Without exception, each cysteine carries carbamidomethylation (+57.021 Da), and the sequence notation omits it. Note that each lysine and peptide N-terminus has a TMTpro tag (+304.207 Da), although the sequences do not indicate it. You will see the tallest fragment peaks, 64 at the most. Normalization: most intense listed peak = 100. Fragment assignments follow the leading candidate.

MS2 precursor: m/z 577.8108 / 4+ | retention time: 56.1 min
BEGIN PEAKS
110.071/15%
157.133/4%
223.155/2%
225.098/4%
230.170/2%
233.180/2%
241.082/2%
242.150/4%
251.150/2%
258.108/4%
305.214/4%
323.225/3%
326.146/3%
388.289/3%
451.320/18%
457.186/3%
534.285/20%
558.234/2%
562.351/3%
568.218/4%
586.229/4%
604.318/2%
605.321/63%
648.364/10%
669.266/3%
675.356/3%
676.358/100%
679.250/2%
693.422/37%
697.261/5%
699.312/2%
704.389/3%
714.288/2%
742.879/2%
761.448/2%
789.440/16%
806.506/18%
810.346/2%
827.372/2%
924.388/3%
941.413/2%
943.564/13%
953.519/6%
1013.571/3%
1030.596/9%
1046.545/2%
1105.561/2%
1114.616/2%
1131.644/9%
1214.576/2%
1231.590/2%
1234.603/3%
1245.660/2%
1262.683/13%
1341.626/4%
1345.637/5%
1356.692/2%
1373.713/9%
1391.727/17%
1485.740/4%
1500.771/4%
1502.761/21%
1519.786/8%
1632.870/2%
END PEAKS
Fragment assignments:
451.320 y1
693.422 y3
806.506 y4
943.564 y5
1030.596 y6
1131.644 y7
1262.683 y8
1391.727 y9
1519.786 y10
1632.870 y11
534.285 b3
605.321 b4
676.358 b5
789.440 b6
1046.545 b8
562.351 y2-NH3
1013.571 y6-NH3
1114.616 y7-NH3
1245.660 y8-NH3
1373.713 y9-H2O
1502.761 y10-NH3
648.364 a5
761.448 a6
223.155 int. HI-CO
225.098 int. SH
242.150 int. LQ
251.150 int. HI
258.108 int. QE
326.146 int. TSH
457.186 int. MTSH
110.071 H immonium
305.214 intact tag
Assignment: GDGAALQEMTSHINQK (confidence 99%)
Modified residues: only the fixed ones
Formula: C85[13C]14H164N24[15N]4O32S
Monoisotopic mass: 2307.2138 Da
Error: +0.1 ppm
Intensity explained: 83%
Bonds covered: 12 of 15
Order not shown by the fragments: G1-G3, N14-Q15

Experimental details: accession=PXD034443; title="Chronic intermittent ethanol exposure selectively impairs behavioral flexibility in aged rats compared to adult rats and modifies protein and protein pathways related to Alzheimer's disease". Sample: Rattus norvegicus. The sample: material: hippocampus; time: aged (70 weeks old at start); tmt mix: ethanol gavage and water gavage rats; fraction: 1. Proteolytic enzyme: trypsin. Mass spectrometer: Q Exactive HF.